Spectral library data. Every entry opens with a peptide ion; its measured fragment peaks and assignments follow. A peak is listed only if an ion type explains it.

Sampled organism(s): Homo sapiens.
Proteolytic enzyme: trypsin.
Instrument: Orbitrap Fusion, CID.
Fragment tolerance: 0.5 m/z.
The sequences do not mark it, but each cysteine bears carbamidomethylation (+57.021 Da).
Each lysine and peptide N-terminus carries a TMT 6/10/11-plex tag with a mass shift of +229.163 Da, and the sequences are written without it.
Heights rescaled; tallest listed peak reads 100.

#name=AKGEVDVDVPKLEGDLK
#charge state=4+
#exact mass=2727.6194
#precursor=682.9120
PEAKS
376.37 <6> <y1>
422.88 <18> <b4(2+)>
489.44 <33> <y2>
490.39 <6> <y2 13C>
529.96 <69> <b6(2+)>
579.41 <6> <b7(2+)>
609.44 <16> <b11(3+)>
637.05 <100> <b8(2+)>
661.41 <15> <y4>
662.45 <7> <y4 13C>
686.50 <7> <b9(2+)>
728.95 <46> <y9(2+)>
747.56 <53> <b15(3+)>
786.34 <12> <y10(2+)>
790.48 <6> <y5>
836.14 <45> <y11(2+)>
893.73 <14> <y12(2+)>
943.21 <8> <y13(2+)>
Confidence: very high, 99%

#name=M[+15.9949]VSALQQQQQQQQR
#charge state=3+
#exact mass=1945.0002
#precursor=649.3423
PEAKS
303.29 <41> <y2>
431.28 <47> <y3>
472.25 <42> <y7(2+)>
502.31 <35> <b7(2+)>
559.36 <58> <y4>
566.49 <73> <b8(2+)>
600.55 <52> <y9(2+)>
630.52 <93> <b9(2+)>
634.46 <72> <b4>
687.49 <55> <y5>
694.54 <84> <b10(2+)>
735.95 <100> <y12(2+)>
747.43 <82> <b5>
748.40 <36> <b5 13C>
758.67 <73> <b11(2+)>
815.42 <40> <y6>
822.56 <85> <b12(2+)>
875.49 <73> <b6>
876.55 <44> <b6 13C>
886.77 <91> <b13(2+)>
Confidence: very high, 99%

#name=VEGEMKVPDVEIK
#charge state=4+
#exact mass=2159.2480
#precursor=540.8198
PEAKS
245.17 <5> <y2(2+)>
376.30 <36> <y1>
377.29 <6> <y1 13C>
441.25 <14> <b2-NH3>
442.22 <4> <b2-NH3 13C>
465.39 <23> <y6(2+)>
489.38 <22> <y2>
490.39 <6> <y2 13C>
515.07 <11> <y7(2+)>
566.98 <20> <b6(2+)>
607.52 <2> <b7-H2O(2+)>
616.53 <100> <b7(2+)>
618.39 <8> <y3>
619.46 <3> <y3 13C>
722.60 <11> <b9(2+)>
772.14 <15> <b10(2+)>
827.64 <3> <b11-H2O(2+)>
836.62 <49> <b11(2+)>
929.63 <7> <y6>
930.59 <4> <y6 13C>
Confidence: very high, 99%

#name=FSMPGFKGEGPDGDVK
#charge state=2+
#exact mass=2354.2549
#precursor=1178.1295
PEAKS
376.30 <14> <y1>
464.23 <13> <b2>
475.35 <86> <y2>
567.46 <13> <a3>
595.32 <23> <b3>
647.44 <79> <y4>
855.16 <76> <b12(2+)>
881.06 <78> <y13(2+)>
916.60 <62> <y7>
917.50 <15> <y7 13C>
941.06 <65> <b14(2+)>
990.16 <26> <y15(2+)>
1102.60 <30> <y9>
1103.63 <15> <y9 13C>
1169.24 <20> <precursor-H2O(2+)>
1253.72 <37> <b7>
1254.69 <15> <b7 13C>
1439.82 <69> <b9>
1440.89 <19> <b9 13C>
1459.90 <13> <y10>
1496.90 <19> <b10>
1708.93 <100> <b12>
1710.08 <49> <b12 13C>
1761.08 <50> <y13>
1762.14 <27> <y13 13C>
1880.92 <61> <b14>
1881.98 <24> <b14 13C>
1980.06 <14> <b15>
Confidence: very high, 99%